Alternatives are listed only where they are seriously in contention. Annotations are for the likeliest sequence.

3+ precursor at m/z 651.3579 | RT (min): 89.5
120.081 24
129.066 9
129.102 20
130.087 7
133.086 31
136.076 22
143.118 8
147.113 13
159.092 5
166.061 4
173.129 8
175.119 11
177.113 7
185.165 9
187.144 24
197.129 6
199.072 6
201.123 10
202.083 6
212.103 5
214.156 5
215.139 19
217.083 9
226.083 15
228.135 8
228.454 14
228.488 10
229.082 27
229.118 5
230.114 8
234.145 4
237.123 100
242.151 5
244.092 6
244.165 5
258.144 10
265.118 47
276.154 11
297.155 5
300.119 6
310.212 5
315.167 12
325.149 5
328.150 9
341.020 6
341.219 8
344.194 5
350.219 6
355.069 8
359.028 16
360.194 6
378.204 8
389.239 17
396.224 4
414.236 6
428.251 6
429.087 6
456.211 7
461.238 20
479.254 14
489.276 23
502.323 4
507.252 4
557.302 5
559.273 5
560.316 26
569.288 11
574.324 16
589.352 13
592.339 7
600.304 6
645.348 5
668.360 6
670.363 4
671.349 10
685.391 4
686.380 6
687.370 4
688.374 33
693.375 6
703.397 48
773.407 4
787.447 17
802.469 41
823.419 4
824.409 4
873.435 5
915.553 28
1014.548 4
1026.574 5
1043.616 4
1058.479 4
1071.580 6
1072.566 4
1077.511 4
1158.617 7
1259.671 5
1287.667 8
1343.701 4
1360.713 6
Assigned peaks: 147.113 is y1+, 276.154 is y2+, 389.239 is y3+, 502.323 is y4+, 589.352 is y5+, 703.397 is y6+, 802.469 is y7+, 915.553 is y8+, 1043.616 is y9+, 1259.671 is y11+, 1360.713 is y12+, 265.118 is b2+, 378.204 is b3+, 479.254 is b4+, 592.339 is b5+, 693.375 is b6+, 129.102 is y1-H2O+, 130.087 is y1-NH3+, 258.144 is y2-H2O+, 685.391 is y6-H2O+, 686.380 is y6-NH3+, 1026.574 is y9-NH3+, 1343.701 is y12-NH3+, 360.194 is b3-H2O+, 461.238 is b4-H2O+, 574.324 is b5-H2O+, 237.123 is a2+, 645.348 is precursor-H2O+++, 173.129 is int(SL-CO), 187.144 is int(LT-CO), 197.129 is int(LT-H2O), 199.072 is int(TD-H2O), 201.123 is int(SL), 202.083 is int(NS), 212.103 is int(TQ-H2O), 214.156 is int(QL-CO), 215.139 is int(LT), 217.083 is int(TD), 230.114 is int(TQ), 242.151 is int(QL), 297.155 is int(NSL-H2O), 315.167 is int(NSL), 341.219 is int(QLV), 414.236 is int(LVNS), 428.251 is int(NSLL), 136.076 is immonium Y
What it could be: {"TYLTITDTQLVNSLLEK": "secure"}
Mods: none; Formula: C87H146N20O30; Calculated mass: 1951.0514 Da; Cleavages seen: 14 of 16; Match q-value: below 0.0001; Protein's organism: Homo sapiens; Measured neutral mass: 1951.052 Da

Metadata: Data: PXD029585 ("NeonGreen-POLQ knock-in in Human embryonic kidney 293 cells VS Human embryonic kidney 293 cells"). Sample source (organism): Homo sapiens. The sample: strain: HEK-293T; material: nuclear extract; extract: mNeonGreen-Trap immunoprecipitation. Proteolysis was carried out with trypsin. Spectra from Orbitrap Exploris 480, fragmentation method HCD.